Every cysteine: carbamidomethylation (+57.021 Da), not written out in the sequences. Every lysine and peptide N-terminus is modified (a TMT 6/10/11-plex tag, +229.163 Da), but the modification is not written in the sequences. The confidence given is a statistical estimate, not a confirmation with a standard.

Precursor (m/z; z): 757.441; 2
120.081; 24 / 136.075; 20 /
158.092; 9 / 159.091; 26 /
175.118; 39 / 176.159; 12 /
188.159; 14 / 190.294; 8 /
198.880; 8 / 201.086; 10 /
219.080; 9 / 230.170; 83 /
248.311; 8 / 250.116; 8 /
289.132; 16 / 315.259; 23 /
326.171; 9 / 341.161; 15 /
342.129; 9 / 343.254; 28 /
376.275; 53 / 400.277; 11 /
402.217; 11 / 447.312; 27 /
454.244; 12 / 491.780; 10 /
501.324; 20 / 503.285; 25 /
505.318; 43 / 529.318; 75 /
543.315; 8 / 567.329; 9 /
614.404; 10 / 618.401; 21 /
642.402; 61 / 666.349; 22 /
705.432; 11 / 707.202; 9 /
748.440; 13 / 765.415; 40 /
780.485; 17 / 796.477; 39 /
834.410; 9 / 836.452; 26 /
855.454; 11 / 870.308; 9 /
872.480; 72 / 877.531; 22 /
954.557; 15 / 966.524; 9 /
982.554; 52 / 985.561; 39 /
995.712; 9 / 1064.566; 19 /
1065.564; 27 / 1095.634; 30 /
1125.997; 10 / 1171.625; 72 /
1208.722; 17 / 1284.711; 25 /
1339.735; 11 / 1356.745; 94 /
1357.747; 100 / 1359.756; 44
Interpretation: LGELPGWILMR
Reliability: 99%
Not ruled out: n/a
Modifications: only the fixed ones | Formula: C68[13C]4H117N16[15N]O16S | Monoisotopic mass: 1512.8689 Da | From protein: ATP synthase F(0) complex subunit f, mitochondrial (ATP5MF, A0ABI7WET9) | Protein positions: 65-75 | Taxon: Felis catus | Order not fixed by the main ion series: P5-G6
Peak assignments:
120.081; 24 [?] / 136.075; 20 [?] /
158.092; 9 [y1-NH3] / 159.091; 26 [W immonium] /
175.118; 39 [y1] / 176.159; 12 [?] /
188.159; 14 [?] / 190.294; 8 [?] /
198.880; 8 [?] / 201.086; 10 [?] /
219.080; 9 [?] / 230.170; 83 [whole tag] /
248.311; 8 [?] / 250.116; 8 [?] /
289.132; 16 [y2-NH3] / 315.259; 23 [a1] /
326.171; 9 [?] / 341.161; 15 [internal PGW] /
342.129; 9 [?] / 343.254; 28 [b1] /
376.275; 53 [?] / 400.277; 11 [b2] /
402.217; 11 [y3-NH3] / 447.312; 27 [?] /
454.244; 12 [internal LPGW] / 491.780; 10 [?] /
501.324; 20 [a3] / 503.285; 25 [?] /
505.318; 43 [?] / 529.318; 75 [b3] /
543.315; 8 [?] / 567.329; 9 [internal PGWIL] /
614.404; 10 [a4] / 618.401; 21 [?] /
642.402; 61 [b4] / 666.349; 22 [?] /
705.432; 11 [?] / 707.202; 9 [?] /
748.440; 13 [p-H2O^2+] / 765.415; 40 [?] /
780.485; 17 [?] / 796.477; 39 [b6] /
834.410; 9 [?] / 836.452; 26 [?] /
855.454; 11 [y7-NH3] / 870.308; 9 [?] /
872.480; 72 [y7] / 877.531; 22 [?] /
954.557; 15 [a7] / 966.524; 9 [?] /
982.554; 52 [b7] / 985.561; 39 [y8] /
995.712; 9 [?] / 1064.566; 19 [?] /
1065.564; 27 [?] / 1095.634; 30 [b8] /
1125.997; 10 [?] / 1171.625; 72 [y10] /
1208.722; 17 [b9] / 1284.711; 25 [?] /
1339.735; 11 [?] / 1356.745; 94 [?] /
1357.747; 100 [?] / 1359.756; 44 [?]

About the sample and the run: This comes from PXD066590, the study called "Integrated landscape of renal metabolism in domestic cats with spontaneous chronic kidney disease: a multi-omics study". This sample is of Felis catus origin. Experimental condition: material: kidney medulla. Protease used: trypsin. Instrument | Orbitrap Fusion Lumos.